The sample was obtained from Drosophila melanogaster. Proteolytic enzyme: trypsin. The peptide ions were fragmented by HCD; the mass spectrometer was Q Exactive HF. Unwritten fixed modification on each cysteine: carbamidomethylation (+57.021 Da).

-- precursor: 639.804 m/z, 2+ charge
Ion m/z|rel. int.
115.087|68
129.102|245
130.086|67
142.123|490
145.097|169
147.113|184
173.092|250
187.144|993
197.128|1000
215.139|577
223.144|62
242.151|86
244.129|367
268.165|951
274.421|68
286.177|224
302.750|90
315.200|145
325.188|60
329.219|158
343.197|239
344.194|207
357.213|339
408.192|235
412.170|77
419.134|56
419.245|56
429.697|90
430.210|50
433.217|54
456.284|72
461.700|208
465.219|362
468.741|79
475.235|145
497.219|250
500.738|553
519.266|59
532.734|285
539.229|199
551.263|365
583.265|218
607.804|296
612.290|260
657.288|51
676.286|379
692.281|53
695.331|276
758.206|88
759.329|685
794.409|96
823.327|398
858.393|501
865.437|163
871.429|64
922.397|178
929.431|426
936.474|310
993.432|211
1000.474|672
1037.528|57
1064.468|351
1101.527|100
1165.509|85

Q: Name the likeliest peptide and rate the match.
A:
- ITAAVM[+15.9949]HMGGM[+15.9949]K, 0.95

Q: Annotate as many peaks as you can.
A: 147.113 y1+, 408.192 y4+, 539.229 y5+, 676.286 y6+, 823.327 y7+, 412.170 y7++, 922.397 y8+, 461.700 y8++, 993.432 y9+, 497.219 y9++, 1064.468 y10+, 532.734 y10++, 1165.509 y11+, 583.265 y11++, 215.139 b2+, 286.177 b3+, 357.213 b4+, 456.284 b5+, 871.429 b8+, 129.102 y1-H2O+, 130.086 y1-NH3+, 344.194 y4-CH4SO+, 475.235 y5-CH4SO+, 612.290 y6-CH4SO+, 759.329 y7-CH4SO+, 858.393 y8-CH4SO+, 929.431 y9-CH4SO+, 465.219 y9-CH4SO++, 1000.474 y10-CH4SO+, 500.738 y10-CH4SO++, 551.263 y11-CH4SO++, 197.128 b2-H2O+, 268.165 b3-H2O+, 187.144 a2+, 329.219 a4+, 607.804 prec-CH4SO++, 145.097 int(TA-CO), 173.092 int(TA), 242.151 int(AAV), 244.129 int(TAA), 343.197 int(TAAV)

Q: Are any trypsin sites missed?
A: There are none.

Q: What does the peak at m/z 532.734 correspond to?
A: m/z 532.734, ion y10++, the last 10 residues (AAVMHMGGMK), charge 2+.

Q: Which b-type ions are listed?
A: b2, b3, b4, b5 and b8.